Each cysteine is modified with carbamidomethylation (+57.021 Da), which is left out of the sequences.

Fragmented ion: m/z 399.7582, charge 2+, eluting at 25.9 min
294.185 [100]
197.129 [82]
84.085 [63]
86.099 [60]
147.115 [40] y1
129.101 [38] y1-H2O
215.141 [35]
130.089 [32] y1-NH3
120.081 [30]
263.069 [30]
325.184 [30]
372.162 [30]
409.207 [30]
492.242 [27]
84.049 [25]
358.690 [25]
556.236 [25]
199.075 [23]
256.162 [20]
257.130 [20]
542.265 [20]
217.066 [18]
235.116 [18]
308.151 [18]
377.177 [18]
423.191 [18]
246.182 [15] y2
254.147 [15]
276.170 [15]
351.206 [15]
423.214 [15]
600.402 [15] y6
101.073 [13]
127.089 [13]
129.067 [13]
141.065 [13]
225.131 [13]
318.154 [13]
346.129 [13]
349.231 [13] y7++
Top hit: TPGVVVVK
How sure: highly likely
Lower-ranked matches: nothing close
Elemental formula: C37H67N9O10 | Monoisotopic mass: 797.5011 Da | Backbone bonds with an ion: 4 of 7 | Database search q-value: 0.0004 | Observed mass: 797.502 Da

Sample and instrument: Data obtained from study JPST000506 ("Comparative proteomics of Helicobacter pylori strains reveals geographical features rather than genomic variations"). Recorded for this sample: organism: Helicobacter pylori. Proteolysis: trypsin.